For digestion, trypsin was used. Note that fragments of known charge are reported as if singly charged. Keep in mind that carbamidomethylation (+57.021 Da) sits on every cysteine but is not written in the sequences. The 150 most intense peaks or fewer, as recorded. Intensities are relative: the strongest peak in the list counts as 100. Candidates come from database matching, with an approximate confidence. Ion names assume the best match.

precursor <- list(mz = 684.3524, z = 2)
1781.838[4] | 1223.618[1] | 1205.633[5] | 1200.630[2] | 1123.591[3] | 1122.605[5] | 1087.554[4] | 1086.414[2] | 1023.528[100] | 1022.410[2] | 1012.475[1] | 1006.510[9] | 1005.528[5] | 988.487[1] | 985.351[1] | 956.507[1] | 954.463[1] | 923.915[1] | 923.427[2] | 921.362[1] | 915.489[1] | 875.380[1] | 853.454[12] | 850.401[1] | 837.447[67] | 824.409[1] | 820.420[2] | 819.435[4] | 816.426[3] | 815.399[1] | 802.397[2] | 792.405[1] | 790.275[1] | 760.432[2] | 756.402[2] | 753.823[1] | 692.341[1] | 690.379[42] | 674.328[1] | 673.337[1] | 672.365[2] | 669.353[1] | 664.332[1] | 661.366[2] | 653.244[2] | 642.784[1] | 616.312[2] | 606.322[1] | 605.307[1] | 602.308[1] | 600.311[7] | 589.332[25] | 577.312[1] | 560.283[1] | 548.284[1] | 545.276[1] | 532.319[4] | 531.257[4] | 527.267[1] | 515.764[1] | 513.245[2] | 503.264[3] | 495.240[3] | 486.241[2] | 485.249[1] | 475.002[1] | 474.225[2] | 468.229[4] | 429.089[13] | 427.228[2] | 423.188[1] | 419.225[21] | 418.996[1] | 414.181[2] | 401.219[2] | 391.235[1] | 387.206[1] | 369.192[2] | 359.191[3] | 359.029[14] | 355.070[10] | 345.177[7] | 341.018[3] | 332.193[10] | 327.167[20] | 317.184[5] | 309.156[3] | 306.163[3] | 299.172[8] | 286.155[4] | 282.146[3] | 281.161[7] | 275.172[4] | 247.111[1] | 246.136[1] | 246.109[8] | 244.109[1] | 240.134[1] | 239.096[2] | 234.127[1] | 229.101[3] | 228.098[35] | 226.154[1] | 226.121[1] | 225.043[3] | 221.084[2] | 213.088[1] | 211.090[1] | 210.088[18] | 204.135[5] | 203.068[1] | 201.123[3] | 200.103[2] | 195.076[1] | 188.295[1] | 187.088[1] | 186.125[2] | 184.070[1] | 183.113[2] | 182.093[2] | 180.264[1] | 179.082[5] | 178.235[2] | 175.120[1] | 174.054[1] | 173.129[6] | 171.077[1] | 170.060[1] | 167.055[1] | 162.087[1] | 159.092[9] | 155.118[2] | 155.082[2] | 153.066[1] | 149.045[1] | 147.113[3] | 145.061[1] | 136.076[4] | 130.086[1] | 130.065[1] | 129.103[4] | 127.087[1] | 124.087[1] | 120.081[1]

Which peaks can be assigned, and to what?
- y1 +K, 147.113
- y2 +G, 204.135
- y3 +A, 275.172
- y4 +G, 332.193
- y5 +S, 419.225
- y7 +GL, 589.332
- y8 +T, 690.379
- y9 +F, 837.447
- y10 +W, 1023.528
- y11 +V, 1122.605
- b2 +GS, 145.061
- b3 +T, 246.109
- b4 +V, 345.177
- b5 +W, 531.257
- y1-H2O, 129.103
- y1-NH3, 130.086
- y2-H2O, 186.125
- y5-H2O, 401.219
- y8-H2O, 672.365
- y9-H2O, 819.435
- y9-NH3, 820.420
- y10-NH3, 1006.510
- y10-H2O 2+, 503.264
- y12-H2O, 1205.633
- b3-H2O, 228.098
- b4-H2O, 327.167
- b5-H2O, 513.245
- a4, 317.184
- int. TV-CO, 173.129
- int. TV-H2O, 183.113
- int. TV, 201.123
- int. VW, 286.155
- int. TGLS, 359.191
- int. TVW-H2O, 369.192
- int. TVW, 387.206
- Imm-F, 120.081
- Imm-W, 159.092
- b3-H2O M+1, 229.101
- b3 M+1, 247.111

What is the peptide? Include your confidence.
GSTVWFTGLSGAGK
Chance of being right: 0.99

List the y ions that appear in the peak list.
y1, y2, y3, y4, y5, y7, y8, y9, y10 and y11.